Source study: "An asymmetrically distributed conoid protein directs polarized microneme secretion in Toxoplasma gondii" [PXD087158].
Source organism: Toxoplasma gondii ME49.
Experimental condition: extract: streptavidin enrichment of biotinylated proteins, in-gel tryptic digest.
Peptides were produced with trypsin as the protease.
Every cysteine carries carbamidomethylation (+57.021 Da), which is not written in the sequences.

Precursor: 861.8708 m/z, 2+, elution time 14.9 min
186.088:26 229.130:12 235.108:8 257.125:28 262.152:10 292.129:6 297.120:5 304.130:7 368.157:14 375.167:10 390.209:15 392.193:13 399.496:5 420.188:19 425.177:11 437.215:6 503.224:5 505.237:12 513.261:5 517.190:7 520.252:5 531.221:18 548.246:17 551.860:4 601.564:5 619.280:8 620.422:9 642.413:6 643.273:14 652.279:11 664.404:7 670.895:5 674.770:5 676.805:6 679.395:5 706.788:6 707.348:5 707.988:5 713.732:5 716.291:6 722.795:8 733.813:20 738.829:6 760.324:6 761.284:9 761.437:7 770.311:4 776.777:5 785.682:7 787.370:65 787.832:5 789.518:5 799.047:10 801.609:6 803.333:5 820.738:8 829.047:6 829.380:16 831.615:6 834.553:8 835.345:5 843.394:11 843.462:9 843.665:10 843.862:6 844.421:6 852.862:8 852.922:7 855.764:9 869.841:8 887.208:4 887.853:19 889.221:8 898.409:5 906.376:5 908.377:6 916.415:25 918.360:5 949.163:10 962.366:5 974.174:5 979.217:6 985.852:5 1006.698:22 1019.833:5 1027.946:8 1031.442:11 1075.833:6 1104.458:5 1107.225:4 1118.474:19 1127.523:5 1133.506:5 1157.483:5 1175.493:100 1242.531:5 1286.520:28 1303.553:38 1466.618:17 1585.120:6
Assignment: GGAAYQGSDEPANN[Deamidated]GASR [very high]
Modifications: deamidation on N14 | Cleavages seen: 12 of 17 | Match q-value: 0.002 | Taxon: Toxoplasma gondii
Fragment matches: 186.088 b3+ | 229.130 a4+ | 235.108 AY internal | 257.125 b4+ | 262.152 y2+ | 292.129 YQ internal | 390.209 y4+ | 392.193 a5+ | 420.188 b5+ | 505.237 y5+ | 520.252 a6+ | 531.221 b6-NH3+ | 548.246 b6+ | 619.280 y6+ | 643.273 y13-H2O++ | 652.279 y13++ | 733.813 y14++ | 760.324 y15-H2O++ | 787.370 y8+ | 852.862 parent-H2O++ | 898.409 y9-H2O+ | 916.415 y9+ | 918.360 b10-H2O+ | 1031.442 y10+ | 1104.458 b12+ | 1118.474 y11+ | 1157.483 y12-H2O+ | 1175.493 y12+ | 1286.520 y13-NH3+ | 1303.553 y13+ | 1466.618 y14+